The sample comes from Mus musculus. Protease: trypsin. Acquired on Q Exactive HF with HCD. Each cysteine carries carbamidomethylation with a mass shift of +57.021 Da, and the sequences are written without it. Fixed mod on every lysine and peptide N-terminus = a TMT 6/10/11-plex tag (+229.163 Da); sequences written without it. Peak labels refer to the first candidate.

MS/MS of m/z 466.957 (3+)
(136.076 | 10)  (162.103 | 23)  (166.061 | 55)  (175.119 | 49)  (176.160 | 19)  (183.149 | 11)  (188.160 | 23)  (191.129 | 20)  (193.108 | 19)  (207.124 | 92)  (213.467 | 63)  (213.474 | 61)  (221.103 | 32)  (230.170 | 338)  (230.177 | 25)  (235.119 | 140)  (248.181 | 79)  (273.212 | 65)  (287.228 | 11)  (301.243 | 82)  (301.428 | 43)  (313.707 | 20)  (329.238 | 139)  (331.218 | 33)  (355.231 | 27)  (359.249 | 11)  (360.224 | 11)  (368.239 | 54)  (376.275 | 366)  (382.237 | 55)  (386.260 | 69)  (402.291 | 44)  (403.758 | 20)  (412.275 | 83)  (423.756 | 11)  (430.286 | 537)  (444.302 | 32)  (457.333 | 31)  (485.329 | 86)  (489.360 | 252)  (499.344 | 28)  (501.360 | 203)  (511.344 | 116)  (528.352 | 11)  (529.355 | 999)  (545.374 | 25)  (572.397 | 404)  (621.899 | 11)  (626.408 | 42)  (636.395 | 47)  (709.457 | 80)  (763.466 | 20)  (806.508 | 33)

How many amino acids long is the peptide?
A total of 8 residues.

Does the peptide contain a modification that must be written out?
Yes, the peptide has oxidation on M6.

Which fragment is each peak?
376.275 -> y1, 489.360 -> y2, 636.395 -> y3, 329.238 -> b1, 430.286 -> b2, 529.355 -> b3, 626.408 -> b4, 763.466 -> b5, 382.237 -> b5^2, 359.249 -> y1-NH3, 572.397 -> y3-CH4SO, 709.457 -> y4-CH4SO, 806.508 -> y5-CH4SO, 412.275 -> b2-H2O, 511.344 -> b3-H2O, 301.243 -> a1, 402.291 -> a2, 501.360 -> a3, 207.124 -> int(PH-CO), 235.119 -> int(PH), 230.170 -> whole tag

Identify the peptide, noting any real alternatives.
1) VTVPHM[+15.9949]IK 0.99

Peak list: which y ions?
y1, y2 and y3.

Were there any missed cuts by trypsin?
No, none.

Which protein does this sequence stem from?
Ras-specific guanine nucleotide-releasing factor 2 (Rasgrf2, P70392), residues 606 to 613.